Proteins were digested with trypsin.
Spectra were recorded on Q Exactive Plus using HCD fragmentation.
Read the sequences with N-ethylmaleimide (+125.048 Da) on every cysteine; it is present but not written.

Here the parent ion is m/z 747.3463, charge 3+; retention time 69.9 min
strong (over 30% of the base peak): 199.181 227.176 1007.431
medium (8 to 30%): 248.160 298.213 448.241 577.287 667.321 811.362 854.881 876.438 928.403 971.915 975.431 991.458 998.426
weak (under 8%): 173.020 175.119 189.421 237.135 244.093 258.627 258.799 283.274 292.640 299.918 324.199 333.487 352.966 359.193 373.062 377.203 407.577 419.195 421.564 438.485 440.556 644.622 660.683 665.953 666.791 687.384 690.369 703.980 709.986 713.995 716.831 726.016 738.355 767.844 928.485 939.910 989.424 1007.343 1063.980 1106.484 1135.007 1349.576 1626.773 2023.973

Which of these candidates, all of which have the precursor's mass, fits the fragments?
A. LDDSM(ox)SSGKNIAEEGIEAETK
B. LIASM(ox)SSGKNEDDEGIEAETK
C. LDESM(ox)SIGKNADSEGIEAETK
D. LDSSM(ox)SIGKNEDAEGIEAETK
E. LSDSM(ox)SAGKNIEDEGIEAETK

B - LIASM(ox)SSGKNEDDEGIEAETK.

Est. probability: 99%
What each peak is: 199.181 [a2], 227.176 [b2], 244.093 [NE internal], 248.160 [y2], 298.213 [b3], 359.193 [y3-H2O], 377.203 [y3], 419.195 [IASM(ox) internal], 448.241 [y4], 577.287 [y5], 690.369 [y6], 726.016 [p-CH4SO+++], 767.844 [y14++], 811.362 [y15++], 854.881 [y16++], 876.438 [y8], 928.403 [y17++], 939.910 [y18-CH4SO++], 971.915 [y18++], 975.431 [y19-CH4SO++], 991.458 [y9], 998.426 [y19-H2O++], 1007.431 [y19++], 1063.980 [y20++], 1106.484 [y10], 1349.576 [y12]